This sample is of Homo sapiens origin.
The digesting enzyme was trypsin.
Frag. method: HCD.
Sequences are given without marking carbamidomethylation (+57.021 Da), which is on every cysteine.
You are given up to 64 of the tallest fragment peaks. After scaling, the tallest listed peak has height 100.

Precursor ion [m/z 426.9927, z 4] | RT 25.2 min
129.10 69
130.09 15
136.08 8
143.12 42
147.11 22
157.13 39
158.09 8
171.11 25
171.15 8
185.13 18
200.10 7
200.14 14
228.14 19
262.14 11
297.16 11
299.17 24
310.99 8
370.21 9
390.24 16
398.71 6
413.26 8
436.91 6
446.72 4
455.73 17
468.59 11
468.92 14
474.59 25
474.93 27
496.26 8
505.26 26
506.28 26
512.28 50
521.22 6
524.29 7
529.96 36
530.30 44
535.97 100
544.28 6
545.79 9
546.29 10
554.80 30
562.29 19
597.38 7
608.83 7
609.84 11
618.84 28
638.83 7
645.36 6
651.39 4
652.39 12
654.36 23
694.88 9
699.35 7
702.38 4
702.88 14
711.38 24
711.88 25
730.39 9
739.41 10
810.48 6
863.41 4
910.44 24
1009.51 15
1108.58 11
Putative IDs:
* VALNAKVVGGPHGDKDK (confidence 99%)
Modified residues: none
Chemical formula: C74H125N23O23
Theoretical neutral mass: 1703.9319 Da
Error: +5.8 ppm
Matched intensity: 76%
Cleavages seen: 15 of 16
Protein match: BTB/POZ domain-containing protein KCTD3 (KCTD3, Q9Y597)
Protein's organism: Homo sapiens
Neutral mass: 1703.942 Da
Order not shown by the fragments: none
What each peak is: 147.11 -> y(1) +K; 262.14 -> y(2) +D; 390.24 -> y(3) +K; 505.26 -> y(4) +D; 562.29 -> y(5) +G; 699.35 -> y(6) +H; 398.71 -> y(7)^2 +P; 910.44 -> y(9) +GG; 455.73 -> y(9)^2; 1009.51 -> y(10) +V; 1108.58 -> y(11) +V; 554.80 -> y(11)^2; 618.84 -> y(12)^2 +K; 654.36 -> y(13)^2 +A; 711.38 -> y(14)^2 +N; 474.59 -> y(14)^3; 512.28 -> y(15)^3 +L; 535.97 -> y(16)^3 +A; 171.11 -> b(2) +VA; 597.38 -> b(6); 129.10 -> y(1)-H2O; 130.09 -> y(1)-NH3; 544.28 -> y(5)-H2O; 446.72 -> y(9)-H2O^2; 496.26 -> y(10)-H2O^2; 545.79 -> y(11)-H2O^2; 609.84 -> y(12)-H2O^2; 645.36 -> y(13)-H2O^2; 702.38 -> y(14)-H2O^2; 702.88 -> y(14)-NH3^2; 143.12 -> a(2); 157.13 -> internal-AL-CO; 185.13 -> internal-AL; 200.14 -> internal-AK; 228.14 -> internal-LN; 299.17 -> internal-ALN; 370.21 -> internal-ALNA; 413.26 -> internal-NAKV; 474.93 -> y(14)^3+i; 546.29 -> y(11)-H2O^2+i; 711.88 -> y(14)^2+i